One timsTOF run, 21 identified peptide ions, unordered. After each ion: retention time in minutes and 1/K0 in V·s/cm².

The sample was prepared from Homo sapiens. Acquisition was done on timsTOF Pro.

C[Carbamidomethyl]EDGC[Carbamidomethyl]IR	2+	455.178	9.1	0.812
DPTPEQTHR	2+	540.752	3.9	0.856
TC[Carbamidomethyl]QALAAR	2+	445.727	15.5	0.825
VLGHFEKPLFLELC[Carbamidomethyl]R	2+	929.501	66.3	1.194
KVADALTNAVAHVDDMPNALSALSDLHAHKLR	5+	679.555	78.3	0.963
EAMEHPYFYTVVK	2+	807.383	52.1	1.092
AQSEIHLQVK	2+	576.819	28.4	0.907
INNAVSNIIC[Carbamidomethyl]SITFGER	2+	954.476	91.4	1.142
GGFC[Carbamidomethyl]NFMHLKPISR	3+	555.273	53.3	0.815
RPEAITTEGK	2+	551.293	12.9	0.846
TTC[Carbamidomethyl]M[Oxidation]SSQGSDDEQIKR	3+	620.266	15.8	0.852
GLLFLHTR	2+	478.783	47.4	0.857
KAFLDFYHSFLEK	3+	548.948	71.4	0.855
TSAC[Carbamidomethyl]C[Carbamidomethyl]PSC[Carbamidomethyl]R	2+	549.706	4.7	0.838
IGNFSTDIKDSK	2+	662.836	33.9	0.989
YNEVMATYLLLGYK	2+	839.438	87.6	1.083
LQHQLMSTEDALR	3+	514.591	39.3	0.796
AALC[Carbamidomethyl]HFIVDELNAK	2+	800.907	63.6	1.097
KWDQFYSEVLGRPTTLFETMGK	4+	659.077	86.8	0.895
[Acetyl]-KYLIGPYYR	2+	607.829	93.4	0.906
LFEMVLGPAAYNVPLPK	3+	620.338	95.4	0.821